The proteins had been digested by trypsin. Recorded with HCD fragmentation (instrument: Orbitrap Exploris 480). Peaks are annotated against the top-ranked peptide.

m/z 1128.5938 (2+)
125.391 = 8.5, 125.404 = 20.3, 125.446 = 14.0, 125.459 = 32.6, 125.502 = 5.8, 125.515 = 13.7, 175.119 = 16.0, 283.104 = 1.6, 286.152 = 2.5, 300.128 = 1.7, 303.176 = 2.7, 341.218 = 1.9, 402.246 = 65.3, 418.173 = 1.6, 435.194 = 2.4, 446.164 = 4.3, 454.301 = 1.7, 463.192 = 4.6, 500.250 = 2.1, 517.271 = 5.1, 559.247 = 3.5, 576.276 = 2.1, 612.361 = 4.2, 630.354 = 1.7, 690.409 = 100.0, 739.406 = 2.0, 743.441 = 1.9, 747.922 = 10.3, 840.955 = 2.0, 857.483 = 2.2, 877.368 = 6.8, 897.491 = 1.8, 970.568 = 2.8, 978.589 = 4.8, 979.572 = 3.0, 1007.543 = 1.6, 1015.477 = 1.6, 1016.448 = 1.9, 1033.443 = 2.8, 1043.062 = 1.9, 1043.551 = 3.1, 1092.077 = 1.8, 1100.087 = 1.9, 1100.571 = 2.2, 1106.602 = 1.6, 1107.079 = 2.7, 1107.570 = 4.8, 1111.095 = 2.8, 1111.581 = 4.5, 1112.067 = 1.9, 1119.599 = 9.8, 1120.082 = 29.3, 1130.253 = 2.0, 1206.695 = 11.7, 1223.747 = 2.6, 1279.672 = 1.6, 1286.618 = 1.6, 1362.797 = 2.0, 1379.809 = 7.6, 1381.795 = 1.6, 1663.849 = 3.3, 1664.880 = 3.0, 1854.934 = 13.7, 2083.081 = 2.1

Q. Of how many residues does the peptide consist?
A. 21 residues.

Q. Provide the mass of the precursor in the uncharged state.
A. 2255.173 Da, which is the difference m/z − 1.00728 multiplied by 2.

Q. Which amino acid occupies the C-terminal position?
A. Arginine [R].

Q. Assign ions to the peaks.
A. 175.12 y1, 303.18 y2, 402.25 y3, 517.27 y4, 630.35 y5, 743.44 y6, 857.48 y7, 970.57 y8, 612.36 y10^2, 1379.81 y12, 690.41 y12^2, 747.92 y13^2, 840.96 y15^2, 897.49 y16^2, 1007.54 y18^2, 1043.06 y19^2, 1100.09 y20^2, 300.13 b4, 463.19 b5, 576.28 b6, 877.37 b9, 1033.44 b11, 1286.62 b13, 1854.93 b18, 286.15 y2-NH3, 500.25 y4-NH3, 1206.70 y10-NH3, 1362.80 y12-NH3, 739.41 y13-NH3^2, 283.10 b4-NH3, 446.16 b5-NH3, 559.25 b6-NH3, 1119.60 precursor-H2O^2, 1120.08 precursor-NH3^2, 341.22 int. LNI, 454.30 int. LNIL

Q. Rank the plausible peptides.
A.
1. GNAGYIGEDGVPRLNILDVQR (99%)

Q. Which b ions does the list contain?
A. b4, b5, b6, b9, b11, b13 and b18.